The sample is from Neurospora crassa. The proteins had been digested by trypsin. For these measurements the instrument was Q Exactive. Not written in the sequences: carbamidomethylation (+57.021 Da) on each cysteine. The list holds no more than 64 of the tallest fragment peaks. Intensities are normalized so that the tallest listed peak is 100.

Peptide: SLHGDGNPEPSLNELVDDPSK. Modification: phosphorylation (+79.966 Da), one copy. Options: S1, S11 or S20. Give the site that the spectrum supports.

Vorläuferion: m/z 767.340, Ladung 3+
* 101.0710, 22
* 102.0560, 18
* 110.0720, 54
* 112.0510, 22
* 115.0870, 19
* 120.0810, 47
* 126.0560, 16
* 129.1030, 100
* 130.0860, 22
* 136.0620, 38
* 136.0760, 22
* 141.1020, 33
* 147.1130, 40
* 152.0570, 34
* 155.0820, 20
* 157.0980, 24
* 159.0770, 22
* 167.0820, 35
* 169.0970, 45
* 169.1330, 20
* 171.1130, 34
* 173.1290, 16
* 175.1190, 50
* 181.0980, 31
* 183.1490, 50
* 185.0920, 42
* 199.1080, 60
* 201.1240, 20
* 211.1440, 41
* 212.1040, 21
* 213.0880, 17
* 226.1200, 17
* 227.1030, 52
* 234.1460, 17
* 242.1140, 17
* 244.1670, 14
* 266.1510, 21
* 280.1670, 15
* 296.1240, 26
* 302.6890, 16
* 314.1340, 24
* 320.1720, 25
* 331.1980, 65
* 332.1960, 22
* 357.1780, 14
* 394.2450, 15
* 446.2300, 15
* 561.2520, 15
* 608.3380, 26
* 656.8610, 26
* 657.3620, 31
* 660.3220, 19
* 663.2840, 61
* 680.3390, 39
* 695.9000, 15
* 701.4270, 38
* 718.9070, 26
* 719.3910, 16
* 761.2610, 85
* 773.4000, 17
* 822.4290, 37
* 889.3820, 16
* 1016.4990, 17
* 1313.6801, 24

Position of the modification: S1. Written out: S[Phospho]LHGDGNPEPSLNELVDDPSK. S1 accounts for b7+ at 761.2610 and y12+ at 1313.6801, which S11 cannot do. The assignment to S1 agrees with y3+ at 331.1980, b7+ at 761.2610 and y12+ at 1313.6801, while the assignment to S20 does not.

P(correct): 99%
Explained peaks: {"102.0560": "imm(E)", "110.0720": "imm(H)", "129.1030": "y1-H2O+", "130.0860": "y1-NH3+", "147.1130": "y1+", "157.0980": "y3-H2O++", "234.1460": "y2+", "296.1240": "internal EPS-H2O", "314.1340": "internal EPS", "320.1720": "b3-H3PO4+", "331.1980": "y3+", "357.1780": "internal LNE", "446.2300": "y4+", "561.2520": "y5+", "660.3220": "y6+", "663.2840": "b7-H3PO4+", "761.2610": "b7+", "773.4000": "y7+", "889.3820": "b9-H3PO4+", "1016.4990": "y9+", "1313.6801": "y12+"}